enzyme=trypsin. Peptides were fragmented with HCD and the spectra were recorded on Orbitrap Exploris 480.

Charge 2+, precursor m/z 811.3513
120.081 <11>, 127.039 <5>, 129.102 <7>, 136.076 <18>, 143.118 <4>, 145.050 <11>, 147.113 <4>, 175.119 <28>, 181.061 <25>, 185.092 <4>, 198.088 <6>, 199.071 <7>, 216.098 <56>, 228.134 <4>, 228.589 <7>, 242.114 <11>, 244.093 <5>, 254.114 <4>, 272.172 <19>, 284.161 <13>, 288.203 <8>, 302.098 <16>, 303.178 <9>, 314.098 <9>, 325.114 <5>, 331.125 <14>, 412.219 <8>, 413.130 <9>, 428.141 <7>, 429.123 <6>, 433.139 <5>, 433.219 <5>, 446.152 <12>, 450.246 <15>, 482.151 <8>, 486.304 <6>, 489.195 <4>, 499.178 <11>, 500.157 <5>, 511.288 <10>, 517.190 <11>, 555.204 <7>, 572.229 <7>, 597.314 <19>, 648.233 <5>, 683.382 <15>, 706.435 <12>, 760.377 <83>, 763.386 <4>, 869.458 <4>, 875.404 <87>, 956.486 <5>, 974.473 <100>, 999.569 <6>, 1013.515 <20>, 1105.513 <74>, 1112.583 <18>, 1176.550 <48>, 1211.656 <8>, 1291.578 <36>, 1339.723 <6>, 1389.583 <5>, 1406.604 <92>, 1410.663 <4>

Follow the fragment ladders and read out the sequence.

In neutral form, the 2+ precursor at m/z 811.3513 has a mass of 1620.688 Da.

y ions, from the C-terminus, starting at water plus a proton (19.018):
y1 175.119: +156.101 = R
y2 303.178: +128.059 = Q
y3 450.246: +147.068 = F
y4 597.314: +147.068 = F
y5 760.377: +163.063 = Y
y6 875.404: +115.027 = D
y7 974.473: +99.069 = V
y8 1105.513: +131.040 = M
y9 1176.550: +71.037 = A
y10 1291.578: +115.028 = D
y11 1406.604: +115.026 = D
The whole peptide (MH+) lies 215.09 above the last y ion, matching perhaps N + T, or Q + S (order unknown)

b series read N-terminus first; origin at a proton (1.007):
b2 216.098: +215.091 = perhaps N + T, or Q + S (order unknown)
b3 331.125: +115.027 = D
b4 446.152: +115.027 = D
b5 517.190: +71.038 = A
b6 648.233: +131.043 = M

From these steps alone: [215.091]DDAMVDYFFQR.

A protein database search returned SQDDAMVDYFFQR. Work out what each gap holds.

215.091: SQ, 215.091 by calculation
Its calculated mass is 1620.688 Da, and the precursor gives 1620.688.

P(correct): 0.99
Marked peaks: 974.47 is y7 | 1406.60 is y11 | 875.40 is y6 | 760.38 is y5 | 1105.51 is y8 | 216.10 is b2 | 1176.55 is y9 | 1291.58 is y10 | 175.12 is y1 | 597.31 is y4 | 136.08 is immonium Y | 302.10 is internal-DDA | 450.25 is y3 | 331.13 is b3 | 446.15 is b4 | 499.18 is b5-H2O | 120.08 is immonium F | 517.19 is b5 | 314.10 is b3-NH3 | 303.18 is y2 | 199.07 is b2-NH3 | 428.14 is b4-H2O | 429.12 is b4-NH3 | 198.09 is b2-H2O | 500.16 is b5-NH3 | 433.22 is y3-NH3 | 244.09 is internal-QD | 433.14 is internal-DDAM | 1389.58 is y11-NH3 | 648.23 is b6 | 489.20 is a5